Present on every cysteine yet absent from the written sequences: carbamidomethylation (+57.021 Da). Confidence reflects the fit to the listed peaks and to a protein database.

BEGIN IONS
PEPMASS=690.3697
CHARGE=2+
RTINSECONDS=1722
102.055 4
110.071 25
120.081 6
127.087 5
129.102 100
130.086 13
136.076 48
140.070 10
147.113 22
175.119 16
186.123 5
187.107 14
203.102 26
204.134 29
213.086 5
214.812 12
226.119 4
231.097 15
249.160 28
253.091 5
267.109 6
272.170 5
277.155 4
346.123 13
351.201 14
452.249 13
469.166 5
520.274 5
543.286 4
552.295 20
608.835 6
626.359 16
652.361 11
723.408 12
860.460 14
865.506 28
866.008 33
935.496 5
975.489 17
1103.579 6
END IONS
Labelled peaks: y1 = 147.113, y2 = 204.134, y3 = 351.201, y4 = 452.249, y6 = 652.361, y7 = 723.408, y8 = 860.460, y9 = 975.489, y10 = 1103.579, y10++ = 552.295, y11++ = 608.835, b2 = 277.155, b4 = 520.274, y1-H2O = 129.102, y1-NH3 = 130.086, y2-H2O = 186.123, y2-NH3 = 187.107, y10-H2O++ = 543.286, a2 = 249.160, int. DH = 253.091, immonium H = 110.071, immonium F = 120.081, immonium Y = 136.076
Call: YLKDHATVTFGK [high]
Formula: C64H98N16O18
Monoisotopic mass: 1378.7245 Da
Explained intensity: 67%
Cleavages seen: 10 of 11
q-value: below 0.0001
Species: Dreissena polymorpha
Precursor neutral mass: 1378.725 Da

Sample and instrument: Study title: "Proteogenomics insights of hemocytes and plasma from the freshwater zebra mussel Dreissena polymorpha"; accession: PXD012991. Origin (species): Dreissena polymorpha. Digest: trypsin. The experiment used Q Exactive as its mass spectrometer.